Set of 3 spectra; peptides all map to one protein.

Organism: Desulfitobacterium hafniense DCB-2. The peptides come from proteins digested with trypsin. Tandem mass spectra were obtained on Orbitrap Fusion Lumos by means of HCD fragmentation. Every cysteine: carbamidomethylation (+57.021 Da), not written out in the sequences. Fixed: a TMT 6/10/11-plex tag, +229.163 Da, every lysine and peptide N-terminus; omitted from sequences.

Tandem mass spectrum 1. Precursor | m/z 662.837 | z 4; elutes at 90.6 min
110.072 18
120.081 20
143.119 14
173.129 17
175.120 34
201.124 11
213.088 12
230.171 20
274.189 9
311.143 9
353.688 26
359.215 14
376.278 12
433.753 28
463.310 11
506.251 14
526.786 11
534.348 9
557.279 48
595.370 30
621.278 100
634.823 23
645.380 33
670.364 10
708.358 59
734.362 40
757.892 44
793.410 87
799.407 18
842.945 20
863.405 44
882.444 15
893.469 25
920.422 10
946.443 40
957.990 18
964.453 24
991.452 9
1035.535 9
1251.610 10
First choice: EM[Oxidation]DIETVAVFSEADRDALHVR
Confidence in the match: very high, 99%
What each peak is:
H immonium 110.072
F immonium 120.081
int(TV-CO) 173.129
y1 175.120
int(TV) 201.124
cleaved tag 230.171
y2 274.189
b1 359.215
y7++ 433.753
b2 506.251
y9++ 526.786
b3-CH4SO 557.279
y5 595.370
b3 621.278
y11++ 634.823
b4-CH4SO 670.364
y12++ 708.358
b4 734.362
y13++ 757.892
y14++ 793.410
b5-CH4SO 799.407
y15++ 842.945
b5 863.405
y16++ 893.469
b6-H2O 946.443
y17++ 957.990
b6 964.453
y9-NH3 1035.535
y11-NH3 1251.610

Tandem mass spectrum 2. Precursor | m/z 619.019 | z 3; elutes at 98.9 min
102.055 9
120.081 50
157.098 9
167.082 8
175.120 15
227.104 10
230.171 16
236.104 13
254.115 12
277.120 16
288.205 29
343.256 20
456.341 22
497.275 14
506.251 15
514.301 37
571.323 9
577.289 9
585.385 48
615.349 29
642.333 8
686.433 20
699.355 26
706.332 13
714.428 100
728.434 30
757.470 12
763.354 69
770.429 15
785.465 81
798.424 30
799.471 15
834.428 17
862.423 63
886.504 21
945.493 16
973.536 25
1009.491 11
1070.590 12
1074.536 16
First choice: LLEEAPSSALTPELR
Confidence in the match: very high, 99%
What each peak is:
E immonium 102.055
y1 175.120
int(PE) 227.104
cleaved tag 230.171
y2 288.205
b1 343.256
b2 456.341
y4-NH3 497.275
y4 514.301
y11++ 571.323
b3 585.385
y5 615.349
a4 686.433
b4 714.428
y6 728.434
a5 757.470
b5 785.465
y7 799.471
y8 886.504
y9 973.536
y10 1070.590

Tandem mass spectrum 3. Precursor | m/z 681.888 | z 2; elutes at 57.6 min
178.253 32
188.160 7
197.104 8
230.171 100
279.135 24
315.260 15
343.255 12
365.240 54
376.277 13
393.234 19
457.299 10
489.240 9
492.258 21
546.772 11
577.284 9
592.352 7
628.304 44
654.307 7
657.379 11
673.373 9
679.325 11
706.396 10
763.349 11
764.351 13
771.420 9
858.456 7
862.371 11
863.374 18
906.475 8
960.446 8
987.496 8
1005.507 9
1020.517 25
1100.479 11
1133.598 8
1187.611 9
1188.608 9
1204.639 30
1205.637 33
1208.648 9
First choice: INAENSEK
Confidence in the match: very high, 99%
What each peak is:
cleaved tag 230.171
a1 315.260
b1 343.255
y1 376.277
b2 457.299
y3 592.352
b4 657.379
parent-NH3++ 673.373
y4 706.396
b5 771.420
b6 858.456
y6 906.475
b7 987.496
y7 1020.517

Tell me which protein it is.
Biotin carboxylase (Dhaf_3507, B8FQ64).

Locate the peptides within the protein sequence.
EMDIETVAVFSEADRDALHVR (23-43), LLEEAPSSALTPELR (238-252), INAENSEK (339-346).

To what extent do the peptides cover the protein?
The peptides include 44 of the 448 residues of the protein (10%).